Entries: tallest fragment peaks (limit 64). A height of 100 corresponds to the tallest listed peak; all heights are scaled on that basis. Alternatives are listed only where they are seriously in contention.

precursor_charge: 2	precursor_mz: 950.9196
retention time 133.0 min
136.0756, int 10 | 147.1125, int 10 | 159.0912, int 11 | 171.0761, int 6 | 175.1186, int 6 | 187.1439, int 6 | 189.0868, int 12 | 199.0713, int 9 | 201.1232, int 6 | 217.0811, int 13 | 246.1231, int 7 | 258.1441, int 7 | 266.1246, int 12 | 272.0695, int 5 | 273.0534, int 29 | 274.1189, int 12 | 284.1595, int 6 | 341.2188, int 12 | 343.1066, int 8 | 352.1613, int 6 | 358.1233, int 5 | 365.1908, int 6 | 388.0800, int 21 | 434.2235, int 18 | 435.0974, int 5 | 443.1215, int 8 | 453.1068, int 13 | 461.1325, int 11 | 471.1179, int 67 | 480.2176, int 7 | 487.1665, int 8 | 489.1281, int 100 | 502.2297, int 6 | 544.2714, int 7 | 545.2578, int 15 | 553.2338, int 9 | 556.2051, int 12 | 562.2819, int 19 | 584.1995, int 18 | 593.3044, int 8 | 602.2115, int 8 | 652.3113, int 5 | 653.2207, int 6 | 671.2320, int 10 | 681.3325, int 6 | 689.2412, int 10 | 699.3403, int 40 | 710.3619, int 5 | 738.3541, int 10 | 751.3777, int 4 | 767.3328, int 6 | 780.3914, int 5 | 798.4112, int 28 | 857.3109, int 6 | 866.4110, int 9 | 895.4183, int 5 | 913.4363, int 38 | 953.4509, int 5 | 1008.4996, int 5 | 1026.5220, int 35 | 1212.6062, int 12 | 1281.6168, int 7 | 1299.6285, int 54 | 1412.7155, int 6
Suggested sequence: C[+39.9949]EDTISWLDVHQSAEK - 0.75
Neutral mass: 1899.825 Da
Ion assignments: y1 = 147.11, imm(W) = 159.09, internal DT-CO = 189.09, internal DT-H2O = 199.07, internal IS = 201.12, internal DT = 217.08, internal SW-CO = 246.12, y2-H2O = 258.14, internal HQ = 266.12, b2 = 273.05, internal SW = 274.12, internal DVH = 352.16, internal VHQ = 365.19, b3 = 388.08, y4 = 434.22, a4 = 461.13, b4-H2O = 471.12, internal DVHQ = 480.22, b4 = 489.13, internal SWLD = 502.23, y5-H2O = 544.27, y5-NH3 = 545.26, y5 = 562.28, b5-H2O = 584.20, b5 = 602.21, b6-H2O = 671.23, y6-H2O = 681.33, b6 = 689.24, y6 = 699.34, y7-H2O = 780.39, y7 = 798.41, b7-H2O = 857.31, y8-H2O = 895.42, y8 = 913.44, y9-H2O = 1008.50, y9 = 1026.52, y10 = 1212.61, y11-H2O = 1281.62, y11 = 1299.63, y12 = 1412.72

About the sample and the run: The origin of the sample is Schistosoma mansoni. Conditions of this sample: material: male posterior third (back end); time: adult, 45 days after mouse infection; sex: male. Protease used: trypsin.